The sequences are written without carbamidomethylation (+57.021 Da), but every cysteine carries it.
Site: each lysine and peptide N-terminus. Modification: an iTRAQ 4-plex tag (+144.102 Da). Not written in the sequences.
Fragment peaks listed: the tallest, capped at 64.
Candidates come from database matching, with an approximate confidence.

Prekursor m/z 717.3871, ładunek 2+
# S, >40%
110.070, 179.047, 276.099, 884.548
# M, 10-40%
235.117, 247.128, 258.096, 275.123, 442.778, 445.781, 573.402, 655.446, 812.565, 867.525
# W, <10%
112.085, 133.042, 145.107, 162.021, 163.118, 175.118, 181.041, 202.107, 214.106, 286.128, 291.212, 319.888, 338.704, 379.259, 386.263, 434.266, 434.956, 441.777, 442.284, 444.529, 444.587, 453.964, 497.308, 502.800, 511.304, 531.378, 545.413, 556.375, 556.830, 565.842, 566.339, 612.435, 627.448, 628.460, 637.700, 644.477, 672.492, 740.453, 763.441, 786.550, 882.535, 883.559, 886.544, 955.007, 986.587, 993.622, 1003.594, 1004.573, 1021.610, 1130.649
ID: KRVPDHHPC
Chance of being right: 0.95
Alternatives: nothing close
Modifications: only the fixed ones; Share of listed intensity explained: 70%; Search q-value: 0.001; Protein: T-complex protein 1 subunit beta (CCT2, P78371); Protein's organism: Homo sapiens; Precursor neutral mass: 1432.760 Da; Order not fixed by the main ion series: K1-R2, V3-D5
Ion assignments: 110.07 immonium H | 276.10 y2 | 179.05 y1 | 884.55 b5 | 442.78 b5++ | 275.12 internal HH | 247.13 internal HH-CO | 573.40 b2 | 867.53 b5-NH3 | 235.12 internal HP | 655.45 b3-NH3 | 556.38 b2-NH3 | 1021.61 b6 | 511.30 b6++ | 434.27 b5-NH3++ | 644.48 a3 | 145.11 cleaved tag | 1004.57 b6-NH3 | 1003.59 b6-H2O | 545.41 a2 | 133.04 immonium C(cam) | 112.09 immonium R-NH3

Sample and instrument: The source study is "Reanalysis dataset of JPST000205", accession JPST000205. Sampled organism(s): Homo sapiens. Recorded for this sample: strain: HCT116; material: cells; health: colorectal cancer; itraq mix: metastatic clone (116, 117) vs non-metastatic parent clone (114, 115). Enzyme used for proteolysis: trypsin. Instrument | LTQ Orbitrap Velos.